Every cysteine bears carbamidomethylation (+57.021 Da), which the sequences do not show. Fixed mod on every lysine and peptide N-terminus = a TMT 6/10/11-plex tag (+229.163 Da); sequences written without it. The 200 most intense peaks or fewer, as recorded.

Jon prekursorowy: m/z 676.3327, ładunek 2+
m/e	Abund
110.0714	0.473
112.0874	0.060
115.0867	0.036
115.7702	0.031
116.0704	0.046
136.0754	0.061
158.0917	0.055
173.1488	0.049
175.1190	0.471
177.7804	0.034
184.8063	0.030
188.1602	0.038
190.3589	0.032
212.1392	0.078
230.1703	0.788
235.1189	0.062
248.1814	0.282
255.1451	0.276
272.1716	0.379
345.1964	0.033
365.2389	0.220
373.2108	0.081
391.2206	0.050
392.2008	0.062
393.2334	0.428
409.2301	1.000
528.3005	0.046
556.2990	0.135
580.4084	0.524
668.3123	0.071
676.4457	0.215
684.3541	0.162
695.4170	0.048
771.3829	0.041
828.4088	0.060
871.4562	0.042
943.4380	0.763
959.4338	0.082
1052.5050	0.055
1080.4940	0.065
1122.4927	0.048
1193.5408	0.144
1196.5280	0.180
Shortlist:
* YYQSGDHPR (confidence 99%)
Mods: only the fixed ones; Chemical formula: C57[13C]4H87N16[15N]O18; Calculated mass: 1350.6520 Da; Mass error: -0.8 ppm; Matched intensity: 75%; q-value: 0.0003; From protein: Serine/threonine-protein kinase LATS1 (LATS1, O95835); Location: 861-869; Organism: Homo sapiens; Order not fixed by the main ion series: none
Fragment matches:
mz,ion
175.12,y1
272.17,y2
409.23,y3
668.31,y6
959.43,y8
393.23,b1
556.30,b2
684.35,b3
771.38,b4
828.41,b5
943.44,b6
1080.49,b7
158.09,y1-17
255.15,y2-17
391.22,y3-18
392.20,y3-17
365.24,a1
528.30,a2
1052.51,a7
235.12,int. HP
110.07,Imm-H
112.09,Imm-R-17
136.08,Imm-Y
230.17,cleaved tag

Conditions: The biological source of the sample is Homo sapiens. Kinobeads competition pull-down with PARP inhibitors (olaparib, talazoparib, niraparib) in a lysate mix of human cell lines and placenta, in a 9-point dose-response with TMT quantification. The aim is to find kinase off-targets of each inhibitor. enzyme=trypsin.